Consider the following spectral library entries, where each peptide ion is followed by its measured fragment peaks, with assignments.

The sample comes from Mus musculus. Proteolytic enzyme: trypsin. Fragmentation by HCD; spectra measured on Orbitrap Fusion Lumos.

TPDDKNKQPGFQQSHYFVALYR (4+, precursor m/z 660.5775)
171.113=8(a2)  175.119=5(y1)  199.107=5(b2)  199.180=17
227.175=4  404.701=7  405.196=6  413.708=17
455.225=9(b8-H2O^2+)  456.215=4  464.229=13(b8^2+)  522.304=14(y4)
571.622=12(y14^3+)  600.030=4  614.324=4  621.372=16(y5)
631.314=6  635.316=9(y21^4+)  635.567=13(y21^4+ M+1)  635.820=15(y21^4+ M+2)
656.323=8(precursor-NH3^4+)  656.577=8(precursor-NH3^4+ M+1)  656.829=9(precursor-NH3^4+ M+2)  697.845=6(y11-NH3^2+)
698.348=9(int PDDKNK)  711.343=5  712.336=5  713.331=7
729.348=9  757.353=5  762.354=7  765.866=9
768.439=32(y6)  774.911=8  776.396=6  779.895=7(y12^2+)
782.358=8(b7-NH3)  786.874=4  793.362=5  799.031=10
799.376=24  799.700=20  805.043=9  808.402=18(y13^2+)
814.400=12(y20^3+)  841.411=5  846.742=6(y21^3+)  847.093=8
848.421=10(y14-NH3^2+)  856.930=100(y14^2+)  858.106=6  858.898=7
909.441=5(b8-H2O)  910.431=5(b8-NH3)  912.445=9(y15-NH3^2+)  927.444=10(b8)
927.926=5(b16-NH3^2+)  931.497=26(y7)  999.520=4  1001.473=5
1068.563=9(y8)  1069.551=7  1155.597=11(y9)  1283.639=6(y10)
Certainty: 99%

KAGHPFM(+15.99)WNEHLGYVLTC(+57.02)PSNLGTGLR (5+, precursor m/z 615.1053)
157.097=5(int PS-CO)  167.081=4(int PS-H2O)  175.118=6(y1)  185.092=5(int PS)
197.128=5  281.125=7(int PSN-H2O)  299.134=11(int PSN)  345.224=7(y3)
394.219=15(b4)  446.271=12(y4)  449.242=8(y9-NH3^2+)  457.757=16(y9^2+)
485.282=5(y5-H2O)  503.224=6  503.293=100(y5)  503.365=7
507.906=7(b13^3+)  552.927=10  562.260=20(b14^3+)  562.595=26(b14^3+ M+1)
585.954=11  586.287=13  595.285=17(b15^3+)  660.661=17
662.310=4  666.663=7(b17^3+)  676.303=7(b11^2+)  713.398=7(y7-NH3)
730.422=45(y7)  732.849=7(b12^2+)  761.357=12(b13^2+)  778.841=4
799.441=5(y8-H2O)  800.426=8(y8-NH3)  810.885=5  811.389=5
817.453=20(y8)  827.435=4  828.413=7  828.882=15
834.377=7(b14-NH3^2+)  842.886=57(b14^2+)  843.548=4  860.427=8
878.430=10  879.450=9  883.916=7(b15-NH3^2+)  884.406=7
892.423=86(b15^2+)  896.491=11(y9-H2O)  897.477=27(y9-NH3)  914.330=4
914.504=61(y9)  916.966=6  926.442=4  935.467=5
948.964=34(b16^2+)  958.483=6  990.482=32(b17-H2O^2+)  990.691=4
991.293=5  999.487=13(b17^2+)  1025.499=4  1079.493=7(b18^2+)
Certainty: 99%